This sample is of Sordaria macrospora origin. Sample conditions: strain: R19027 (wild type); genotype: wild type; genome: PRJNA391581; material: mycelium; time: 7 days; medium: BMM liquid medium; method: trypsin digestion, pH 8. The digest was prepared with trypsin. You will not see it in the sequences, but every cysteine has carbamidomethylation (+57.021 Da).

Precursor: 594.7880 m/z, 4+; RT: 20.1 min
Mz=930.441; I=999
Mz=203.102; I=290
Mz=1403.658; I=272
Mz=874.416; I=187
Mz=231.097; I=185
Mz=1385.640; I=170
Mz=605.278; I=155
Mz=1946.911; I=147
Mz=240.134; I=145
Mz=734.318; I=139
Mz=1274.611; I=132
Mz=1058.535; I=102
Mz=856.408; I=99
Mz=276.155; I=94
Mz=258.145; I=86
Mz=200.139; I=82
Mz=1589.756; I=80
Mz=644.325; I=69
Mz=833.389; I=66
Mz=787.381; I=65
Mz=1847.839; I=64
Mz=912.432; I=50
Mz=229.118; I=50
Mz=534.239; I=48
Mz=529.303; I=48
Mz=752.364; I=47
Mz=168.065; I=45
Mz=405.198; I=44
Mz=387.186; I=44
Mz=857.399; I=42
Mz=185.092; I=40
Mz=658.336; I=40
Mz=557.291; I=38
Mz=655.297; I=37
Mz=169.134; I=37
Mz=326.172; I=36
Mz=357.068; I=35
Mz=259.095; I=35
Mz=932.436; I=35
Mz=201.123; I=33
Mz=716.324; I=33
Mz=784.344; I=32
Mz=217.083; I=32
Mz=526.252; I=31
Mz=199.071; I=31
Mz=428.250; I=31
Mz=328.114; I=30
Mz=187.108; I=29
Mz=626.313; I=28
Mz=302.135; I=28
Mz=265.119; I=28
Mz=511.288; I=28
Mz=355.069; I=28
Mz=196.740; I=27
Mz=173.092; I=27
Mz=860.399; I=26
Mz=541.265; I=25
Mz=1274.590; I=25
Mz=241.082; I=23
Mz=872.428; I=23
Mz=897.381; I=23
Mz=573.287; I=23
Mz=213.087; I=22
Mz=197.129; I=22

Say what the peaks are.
{"276.155": "y2 +EK", "405.198": "y3 +E", "203.102": "y3(2+)", "534.239": "y4 +E", "605.278": "y5 +A", "734.318": "y6 +E", "833.389": "y7 +V", "930.441": "y8 +P", "1058.535": "y9 +K", "1274.611": "y11 +SE", "1403.658": "y12 +E", "1589.756": "y14 +SV", "1847.839": "y16 +EE", "1946.911": "y17 +V", "231.097": "b2 +TE", "302.135": "b3 +A", "529.303": "b5 +KV", "658.336": "b6 +E", "787.381": "b7 +E", "874.416": "b8 +S", "258.145": "y2-H2O", "387.186": "y3-H2O", "912.432": "y8-H2O", "1385.640": "y12-H2O", "213.087": "b2-H2O", "511.288": "b5-H2O", "856.408": "b8-H2O", "169.134": "int PV-CO", "187.108": "int SV", "197.129": "int PV", "199.071": "int ES-H2O", "200.139": "int AK", "201.123": "int VE-CO", "217.083": "int ES", "229.118": "int VE", "241.082": "int EE-H2O", "259.095": "int EE", "326.172": "int PVE", "428.250": "int EAKV", "526.252": "int PVEAE", "655.297": "int PVEAEE"}

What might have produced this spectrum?
TEAKVEESVESEKPVEAEEEK (almost certain)

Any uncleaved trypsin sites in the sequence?
After K4; 1 in total.